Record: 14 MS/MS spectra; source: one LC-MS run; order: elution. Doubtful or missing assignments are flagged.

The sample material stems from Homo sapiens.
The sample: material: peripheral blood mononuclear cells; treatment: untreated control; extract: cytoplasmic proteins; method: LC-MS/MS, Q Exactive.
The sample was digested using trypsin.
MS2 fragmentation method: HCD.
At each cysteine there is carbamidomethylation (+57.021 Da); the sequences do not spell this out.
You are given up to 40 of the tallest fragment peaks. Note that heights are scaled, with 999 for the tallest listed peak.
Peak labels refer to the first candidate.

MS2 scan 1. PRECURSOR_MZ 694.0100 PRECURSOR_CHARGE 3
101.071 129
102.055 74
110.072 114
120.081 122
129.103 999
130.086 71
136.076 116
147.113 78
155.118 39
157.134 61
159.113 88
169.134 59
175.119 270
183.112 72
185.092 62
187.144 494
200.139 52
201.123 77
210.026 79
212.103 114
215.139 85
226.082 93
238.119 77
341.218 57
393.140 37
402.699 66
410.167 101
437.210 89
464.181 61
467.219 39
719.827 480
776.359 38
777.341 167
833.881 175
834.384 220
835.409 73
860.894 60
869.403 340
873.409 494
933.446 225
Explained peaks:
175.119  y_1
402.699  y_6(2+)
467.219  y_7(2+)
719.827  y_12(2+)
777.341  y_13(2+)
833.881  y_14(2+)
869.403  y_15(2+)
215.139  b_2
860.894  y_15-NH3(2+)
187.144  a_2
200.139  internal KA
101.071  imm(Q)
102.055  imm(E)
120.081  imm(F)
834.384  y_14(2+) M+1
Suggested sequence: TIKALDGAFTEENRAQCR (confidence 0.90)
Modifications: only the fixed ones
Precursor error: -4.1 ppm
Bond coverage: 8 of 17
Source protein: Talin-1 (TLN1, Q9Y490)

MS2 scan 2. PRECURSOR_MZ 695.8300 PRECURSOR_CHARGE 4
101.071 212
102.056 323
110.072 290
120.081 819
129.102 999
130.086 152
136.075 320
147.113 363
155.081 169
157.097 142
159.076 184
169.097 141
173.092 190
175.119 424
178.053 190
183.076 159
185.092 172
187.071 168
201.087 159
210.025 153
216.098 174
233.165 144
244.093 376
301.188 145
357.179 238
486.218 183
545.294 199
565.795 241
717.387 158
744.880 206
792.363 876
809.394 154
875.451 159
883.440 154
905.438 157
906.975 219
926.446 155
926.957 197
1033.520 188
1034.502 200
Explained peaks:
175.119  y_1
545.294  y_9(2+)
744.880  y_13(2+)
809.394  y_14(2+)
926.446  y_16(2+)
201.087  b_2
357.179  b_4
183.076  b_2-H2O
102.056  a_1
173.092  a_2
101.071  imm(Q)
120.081  imm(F)
Suggested sequence: EAVGGQEAGESFEGQVDLRGKEAEMR selected as M+1 (confidence 0.90)
Modifications: none
Bond coverage: 7 of 25
Source protein: Apolipoprotein B receptor (APOBR, Q0VD83)

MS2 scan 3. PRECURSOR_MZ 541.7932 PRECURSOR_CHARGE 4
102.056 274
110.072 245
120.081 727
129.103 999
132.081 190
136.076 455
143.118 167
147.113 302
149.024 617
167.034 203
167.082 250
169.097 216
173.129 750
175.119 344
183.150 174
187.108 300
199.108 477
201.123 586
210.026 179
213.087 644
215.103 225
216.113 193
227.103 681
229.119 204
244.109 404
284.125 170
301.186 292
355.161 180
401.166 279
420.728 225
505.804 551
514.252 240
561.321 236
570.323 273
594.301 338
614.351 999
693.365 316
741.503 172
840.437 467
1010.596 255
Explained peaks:
147.113  y_1
301.186  y_3
741.503  y_7
1010.596  y_10
505.804  y_10(2+)
570.323  y_11(2+)
215.103  b_2
514.252  b_5
129.103  y_1-H2O
561.321  y_11-H2O(2+)
187.108  a_2
102.056  imm(E)
Suggested sequence: VDIDAPDVSIEGPDAKLKGPK (confidence 0.90)
Modifications: none
Precursor error: +0.6 ppm
Bond coverage: 7 of 20
Source protein: Neuroblast differentiation-associated protein AHNAK (AHNAK, Q09666)

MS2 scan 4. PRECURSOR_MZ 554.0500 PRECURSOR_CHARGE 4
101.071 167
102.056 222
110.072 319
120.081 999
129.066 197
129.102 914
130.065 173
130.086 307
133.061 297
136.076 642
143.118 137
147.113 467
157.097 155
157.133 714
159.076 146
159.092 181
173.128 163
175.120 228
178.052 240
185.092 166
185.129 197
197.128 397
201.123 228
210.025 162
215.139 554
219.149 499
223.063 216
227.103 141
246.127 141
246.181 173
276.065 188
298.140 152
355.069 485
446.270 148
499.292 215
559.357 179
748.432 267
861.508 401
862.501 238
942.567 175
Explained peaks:
147.113  y_1
942.567  y_9
748.432  y_14(2+)
499.292  y_14(3+)
129.102  y_1-H2O
130.086  y_1-NH3
201.123  y_2-NH3
102.056  a_1
215.139  a_2
298.140  internal PEA
101.071  imm(Q)
Suggested sequence: EIDCLSPEAQKLAEARLAAK (confidence 0.60); or something else (confidence 0.40)

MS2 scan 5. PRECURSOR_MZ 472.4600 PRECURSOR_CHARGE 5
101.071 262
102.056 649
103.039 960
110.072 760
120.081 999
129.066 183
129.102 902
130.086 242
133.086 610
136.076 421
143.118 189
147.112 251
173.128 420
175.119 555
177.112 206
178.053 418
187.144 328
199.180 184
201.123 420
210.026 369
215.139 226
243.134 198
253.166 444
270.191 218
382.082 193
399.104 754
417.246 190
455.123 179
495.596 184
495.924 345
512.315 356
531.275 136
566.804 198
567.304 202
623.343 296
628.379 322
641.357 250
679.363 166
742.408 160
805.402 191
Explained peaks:
175.119  y_1
417.246  y_3
805.402  y_6
531.275  y_8(2+)
566.804  y_9(2+)
623.343  y_10(2+)
270.191  b_2
512.315  b_4
641.357  b_5
742.408  b_6
253.166  b_2-NH3
101.071  imm(Q)
102.056  imm(E)
110.072  imm(H)
567.304  y_9(2+) M+1
Suggested sequence: IRLEETLEQLAKQHNHLER selected as M+1 (confidence 0.90)
Modifications: none
Bond coverage: 10 of 18
Source protein: Oxysterol-binding protein 1 (OSBP, P22059)

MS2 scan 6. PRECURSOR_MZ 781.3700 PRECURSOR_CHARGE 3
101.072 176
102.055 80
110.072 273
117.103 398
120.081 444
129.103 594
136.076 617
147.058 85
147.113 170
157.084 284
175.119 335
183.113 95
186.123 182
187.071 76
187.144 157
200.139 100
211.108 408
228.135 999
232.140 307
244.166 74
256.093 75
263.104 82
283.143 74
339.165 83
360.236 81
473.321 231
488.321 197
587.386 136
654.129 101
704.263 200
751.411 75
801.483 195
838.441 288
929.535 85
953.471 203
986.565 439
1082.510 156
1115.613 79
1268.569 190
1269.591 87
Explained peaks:
175.119  y_1
232.140  y_2
360.236  y_3
473.321  y_4
751.411  y_6
838.441  y_7
953.471  y_8
1082.510  y_9
1268.569  y_11
228.135  b_2
211.108  b_2-NH3
200.139  a_2
186.123  internal KG
187.071  internal GE
263.104  internal FD
101.072  imm(Q)
102.055  imm(E)
120.081  imm(F)
136.076  imm(Y)
Suggested sequence: VQLNVFDEQGEEDSYDLKGR selected as M+1 (confidence 0.85); or something else (confidence 0.15)
Modifications: none
Bond coverage: 10 of 19
Source protein: Protein diaphanous homolog 1 (DIAPH1, O60610)

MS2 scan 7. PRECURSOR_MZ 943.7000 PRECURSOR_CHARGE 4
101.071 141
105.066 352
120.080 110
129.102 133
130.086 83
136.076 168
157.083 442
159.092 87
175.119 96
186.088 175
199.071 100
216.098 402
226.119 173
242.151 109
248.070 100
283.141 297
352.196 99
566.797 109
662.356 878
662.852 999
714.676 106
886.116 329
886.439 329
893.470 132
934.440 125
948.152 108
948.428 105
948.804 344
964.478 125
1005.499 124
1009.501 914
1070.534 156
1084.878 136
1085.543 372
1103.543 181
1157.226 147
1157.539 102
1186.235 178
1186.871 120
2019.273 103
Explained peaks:
175.119  y_1
1070.534  y_9
662.356  y_11(2+)
893.470  y_15(2+)
886.116  y_23(3+)
948.152  y_24(3+)
1009.501  y_26(3+)
1103.543  y_29(3+)
216.098  b_2
352.196  y_3-NH3
199.071  b_2-NH3
283.141  internal GPQ
101.071  imm(Q)
120.080  imm(F)
159.092  imm(W)
662.852  y_11(2+) M+1
Suggested sequence: SQSCGPQPSWGASCPELRPHVEPRPLPSFCPPR selected as M+1 (confidence 0.90)
Modifications: only the fixed ones
Bond coverage: 9 of 32
Source protein: Keratinocyte proline-rich protein (KPRP, Q5T749)

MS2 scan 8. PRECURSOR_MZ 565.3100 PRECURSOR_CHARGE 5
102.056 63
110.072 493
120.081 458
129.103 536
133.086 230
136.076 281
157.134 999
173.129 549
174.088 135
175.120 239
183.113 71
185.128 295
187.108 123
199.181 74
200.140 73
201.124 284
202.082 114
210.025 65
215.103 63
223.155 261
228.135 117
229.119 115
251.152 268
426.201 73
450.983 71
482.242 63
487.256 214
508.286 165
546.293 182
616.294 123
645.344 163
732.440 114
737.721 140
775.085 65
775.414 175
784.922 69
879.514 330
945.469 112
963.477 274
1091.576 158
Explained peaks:
175.120  y_1
508.286  y_4
645.344  y_5
963.477  y_8
482.242  y_8(2+)
1091.576  y_9
546.293  y_9(2+)
775.085  y_19(3+)
185.128  b_2
775.414  y_13-H2O(2+)
157.134  a_2
173.129  internal SI-CO
174.088  internal NS-CO
183.113  internal SI-H2O
187.108  internal DV-CO
200.140  internal LN-CO
201.124  internal SI
202.082  internal NS
215.103  internal DV
228.135  internal LN
229.119  internal ID
110.072  imm(H)
120.081  imm(F)
136.076  imm(Y)
Suggested sequence: ALNSIIDVYHKYSLIKGNFHAVYR selected as M+1 (confidence 0.90)
Modifications: none
Bond coverage: 7 of 23
Source protein: Protein S100-A8 (S100A8, P05109)

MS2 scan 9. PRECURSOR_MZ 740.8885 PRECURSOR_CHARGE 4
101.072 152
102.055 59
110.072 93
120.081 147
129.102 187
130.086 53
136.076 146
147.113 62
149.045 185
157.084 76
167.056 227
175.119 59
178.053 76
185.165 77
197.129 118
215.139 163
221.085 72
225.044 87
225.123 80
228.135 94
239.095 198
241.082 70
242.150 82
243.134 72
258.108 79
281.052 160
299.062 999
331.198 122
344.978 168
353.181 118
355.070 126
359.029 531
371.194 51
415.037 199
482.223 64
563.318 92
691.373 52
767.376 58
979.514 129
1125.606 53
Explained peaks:
147.113  y_1
331.198  y_3
767.376  y_7
979.514  y_17(2+)
243.134  b_2
371.194  b_3
129.102  y_1-H2O
130.086  y_1-NH3
225.123  b_2-H2O
353.181  b_3-H2O
482.223  b_4-H2O
102.055  a_1
215.139  a_2
101.072  imm(Q)
110.072  imm(H)
120.081  imm(F)
136.076  imm(Y)
Suggested sequence: ELQELVQYPVEHPDKFLKFGMTPSK (confidence 0.90)
Modifications: none
Precursor error: +3.2 ppm
Bond coverage: 6 of 24
Source protein: Transitional endoplasmic reticulum ATPase (VCP, P55072)

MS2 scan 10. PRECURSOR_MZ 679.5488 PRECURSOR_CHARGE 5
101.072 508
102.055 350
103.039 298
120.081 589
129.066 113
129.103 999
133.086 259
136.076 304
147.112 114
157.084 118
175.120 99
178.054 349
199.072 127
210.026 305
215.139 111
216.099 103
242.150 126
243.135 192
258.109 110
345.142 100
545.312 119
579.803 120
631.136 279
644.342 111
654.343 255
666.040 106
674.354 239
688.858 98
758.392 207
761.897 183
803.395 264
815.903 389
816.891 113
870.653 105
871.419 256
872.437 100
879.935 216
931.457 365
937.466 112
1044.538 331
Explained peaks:
147.112  y_1
545.312  y_4
674.354  y_5
803.395  y_6
931.457  y_7
1044.538  y_8
758.392  y_12(2+)
815.903  y_13(2+)
879.935  y_14(2+)
654.343  b_12(2+)
761.897  b_14(2+)
129.103  y_1-H2O
871.419  y_14-NH3(2+)
688.858  b_13-H2O(2+)
345.142  internal ESQ
101.072  imm(Q)
102.055  imm(E)
120.081  imm(F)
Suggested sequence: SSKLTKDFSALESQLQDTQELLQEENRQK (confidence 0.90)
Modifications: none
Precursor error: +0.5 ppm
Bond coverage: 11 of 28
Source protein: Myosin-9 (MYH9, P35579)

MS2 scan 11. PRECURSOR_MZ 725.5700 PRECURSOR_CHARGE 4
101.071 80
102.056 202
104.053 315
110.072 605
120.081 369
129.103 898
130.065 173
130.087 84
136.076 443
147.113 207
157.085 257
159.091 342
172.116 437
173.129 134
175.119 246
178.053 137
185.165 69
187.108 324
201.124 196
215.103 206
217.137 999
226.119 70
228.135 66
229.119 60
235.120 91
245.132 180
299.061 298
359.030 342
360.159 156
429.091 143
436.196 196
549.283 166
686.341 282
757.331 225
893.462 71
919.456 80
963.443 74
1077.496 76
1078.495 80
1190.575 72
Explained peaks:
175.119  y_1
436.196  y_3
549.283  y_4
686.341  y_5
963.443  y_7
1077.496  y_8
1190.575  y_9
245.132  b_2
360.159  b_3
217.137  a_2
173.129  internal SL-CO
187.108  internal DV-CO
201.124  internal SL
215.103  internal DV
228.135  internal LN
229.119  internal ID
102.056  imm(E)
104.053  imm(M)
110.072  imm(H)
136.076  imm(Y)
159.091  imm(W)
1078.495  y_8 M+1
Suggested sequence: MIDVDSLTDKECDWLNNYHLTCR selected as M+1 (confidence 0.85); or something else (confidence 0.15)
Modifications: only the fixed ones
Bond coverage: 9 of 22
Source protein: Xaa-Pro aminopeptidase 1 (XPNPEP1, Q9NQW7)

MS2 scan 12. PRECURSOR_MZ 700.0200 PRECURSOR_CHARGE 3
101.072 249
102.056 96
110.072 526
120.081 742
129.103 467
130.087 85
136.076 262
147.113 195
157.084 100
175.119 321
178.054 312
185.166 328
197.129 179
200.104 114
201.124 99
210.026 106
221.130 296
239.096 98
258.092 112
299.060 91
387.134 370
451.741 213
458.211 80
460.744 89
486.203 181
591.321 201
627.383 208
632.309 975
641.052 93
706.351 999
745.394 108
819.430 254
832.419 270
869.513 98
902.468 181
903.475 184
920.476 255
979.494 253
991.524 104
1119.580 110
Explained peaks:
147.113  y_1
632.309  y_5
745.394  y_6
832.419  y_7
979.494  y_8
591.321  b_5
706.351  b_6
819.430  b_7
920.476  b_8
460.744  b_8(2+)
991.524  b_9
1119.580  b_10
129.103  y_1-H2O
130.087  y_1-NH3
902.468  b_8-H2O
451.741  b_8-H2O(2+)
200.104  internal AQ
201.124  internal SL
258.092  internal PC
387.134  internal PCE
486.203  internal PCEV
101.072  imm(Q)
102.056  imm(E)
120.081  imm(F)
136.076  imm(Y)
903.475  b_8-H2O M+1
Suggested sequence: RYSLADLTAQFSLPCEVK (confidence 0.90)
Modifications: only the fixed ones
Precursor error: -8.7 ppm
Bond coverage: 10 of 17
Source protein: Protein THEMIS2 (THEMIS2, Q5TEJ8)

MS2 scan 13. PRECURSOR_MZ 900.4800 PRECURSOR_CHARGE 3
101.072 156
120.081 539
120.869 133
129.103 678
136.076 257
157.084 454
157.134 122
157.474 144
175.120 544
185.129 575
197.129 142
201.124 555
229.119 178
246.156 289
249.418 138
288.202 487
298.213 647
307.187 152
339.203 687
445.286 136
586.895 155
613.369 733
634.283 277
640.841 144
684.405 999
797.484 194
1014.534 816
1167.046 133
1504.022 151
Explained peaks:
175.120  y_1
288.202  y_2
613.369  y_5
307.187  y_5(2+)
684.405  y_6
797.484  y_7
1014.534  y_9
185.129  b_2
298.213  b_3
445.286  b_4
157.134  a_2
197.129  internal PV
201.124  internal VE-CO
229.119  internal VE
339.203  internal QPL
101.072  imm(Q)
120.081  imm(F)
Suggested sequence: AILFSQPLQITDTQQGCIAPVELR selected as M+1 (confidence 0.90)
Modifications: only the fixed ones
Bond coverage: 9 of 23
Source protein: NHL repeat-containing protein 2 (NHLRC2, Q8NBF2)

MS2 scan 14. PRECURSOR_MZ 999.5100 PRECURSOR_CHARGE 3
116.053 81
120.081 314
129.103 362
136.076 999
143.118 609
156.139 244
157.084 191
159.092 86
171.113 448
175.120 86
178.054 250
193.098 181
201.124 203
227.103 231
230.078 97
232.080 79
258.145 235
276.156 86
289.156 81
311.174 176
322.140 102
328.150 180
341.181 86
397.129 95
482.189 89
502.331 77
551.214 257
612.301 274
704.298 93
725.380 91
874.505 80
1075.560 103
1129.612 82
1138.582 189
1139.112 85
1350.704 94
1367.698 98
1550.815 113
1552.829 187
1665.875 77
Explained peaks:
276.156  y_2
502.331  y_4
1075.560  y_9
1350.704  y_11
1550.815  y_13
171.113  b_2
129.103  y_1-H2O
258.145  y_2-H2O
1129.612  y_20-NH3(2+)
311.174  b_4-H2O
704.298  b_7-NH3
143.118  a_2
201.124  internal VT
227.103  internal PE
230.078  internal ND
322.140  internal TGY
328.150  internal PET
612.301  internal PETGNI
120.081  imm(F)
136.076  imm(Y)
Suggested sequence: AVTGYNDPETGNIISLFQAMNKELIEK selected as M+1 (confidence 0.50); or AVTGYNDPETGN[Deamidated]IISLFQAMNKELIEK (confidence 0.05); or something else (confidence 0.45)